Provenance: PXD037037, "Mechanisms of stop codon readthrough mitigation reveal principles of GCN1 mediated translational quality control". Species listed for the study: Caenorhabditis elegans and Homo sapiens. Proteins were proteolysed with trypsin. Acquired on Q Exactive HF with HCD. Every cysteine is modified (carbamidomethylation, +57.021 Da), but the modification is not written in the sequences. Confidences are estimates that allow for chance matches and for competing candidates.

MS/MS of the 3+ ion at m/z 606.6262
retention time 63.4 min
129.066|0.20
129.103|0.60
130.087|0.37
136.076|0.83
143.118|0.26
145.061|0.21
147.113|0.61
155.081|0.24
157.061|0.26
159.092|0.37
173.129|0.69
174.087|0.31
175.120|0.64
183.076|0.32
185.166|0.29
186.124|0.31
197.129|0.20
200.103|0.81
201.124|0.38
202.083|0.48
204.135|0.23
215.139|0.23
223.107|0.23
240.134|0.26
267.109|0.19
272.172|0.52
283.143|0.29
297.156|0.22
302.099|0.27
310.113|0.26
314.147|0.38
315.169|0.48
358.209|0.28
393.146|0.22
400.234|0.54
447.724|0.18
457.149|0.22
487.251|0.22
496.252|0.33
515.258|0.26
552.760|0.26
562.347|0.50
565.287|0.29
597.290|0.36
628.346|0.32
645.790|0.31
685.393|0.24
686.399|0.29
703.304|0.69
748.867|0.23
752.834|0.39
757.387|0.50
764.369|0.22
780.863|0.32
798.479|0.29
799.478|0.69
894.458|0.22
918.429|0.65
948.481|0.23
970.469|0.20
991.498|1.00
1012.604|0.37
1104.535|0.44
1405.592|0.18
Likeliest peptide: GSIDGHM[Oxidation]LPHEIDQPR
Match confidence: 99%
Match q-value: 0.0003
Species: Caenorhabditis elegans
Neutral mass: 1816.857 Da
Order taken from the database: G1-S2, D4-L8
Identified fragments: b2 145.06, y1 175.12, b3-H2O 240.13, y2 272.17, int. DGH 310.11, y3 400.23, y7 2+ 447.72, int. DGHM[Oxidation] 457.15, y8-H2O 2+ 487.25, y8 2+ 496.25, y4 515.26, y5 628.35, y13-CH4SO 2+ 748.87, y6 757.39, y13 2+ 780.86, y7 894.46, y8 991.50